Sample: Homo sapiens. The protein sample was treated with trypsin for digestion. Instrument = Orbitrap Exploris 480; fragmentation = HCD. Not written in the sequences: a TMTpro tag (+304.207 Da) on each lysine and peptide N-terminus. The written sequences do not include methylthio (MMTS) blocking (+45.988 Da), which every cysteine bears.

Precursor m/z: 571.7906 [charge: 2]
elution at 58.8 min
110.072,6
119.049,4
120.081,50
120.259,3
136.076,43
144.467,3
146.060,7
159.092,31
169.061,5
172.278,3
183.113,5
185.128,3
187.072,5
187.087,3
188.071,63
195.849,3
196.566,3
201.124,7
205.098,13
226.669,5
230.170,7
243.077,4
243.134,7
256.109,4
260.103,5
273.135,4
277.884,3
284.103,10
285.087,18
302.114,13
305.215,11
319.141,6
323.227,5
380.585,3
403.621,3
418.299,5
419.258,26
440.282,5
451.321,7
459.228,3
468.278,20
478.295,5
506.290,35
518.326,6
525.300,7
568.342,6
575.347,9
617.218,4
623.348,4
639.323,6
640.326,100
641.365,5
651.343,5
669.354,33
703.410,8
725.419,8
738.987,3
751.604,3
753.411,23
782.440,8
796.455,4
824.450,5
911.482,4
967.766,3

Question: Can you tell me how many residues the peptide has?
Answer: Residue count: 7.

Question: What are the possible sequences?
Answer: YGDLANW [almost certain, 99%]

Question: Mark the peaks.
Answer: 640.326 is b3; 136.076 is Y immonium; 159.092 is W immonium; 753.411 is b4; 468.278 is b1; 205.098 is y1; 302.114 is y2-NH3; 305.215 is cleaved tag; 725.419 is a4; 525.300 is b2; 319.141 is y2; 440.282 is a1; 824.450 is b5; 796.455 is a5; 187.087 is y1-H2O

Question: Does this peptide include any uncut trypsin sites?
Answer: Zero missed sites.

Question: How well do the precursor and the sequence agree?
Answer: Compared with the calculated m/z (571.7937), the error amounts to -5.4 ppm.

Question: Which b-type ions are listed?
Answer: b1, b2, b3, b4 and b5.

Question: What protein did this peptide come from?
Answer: Succinyl-CoA:3-ketoacid coenzyme A transferase 1, mitochondrial (OXCT1, P55809), residues 407 to 413 (shared; other genes: 1).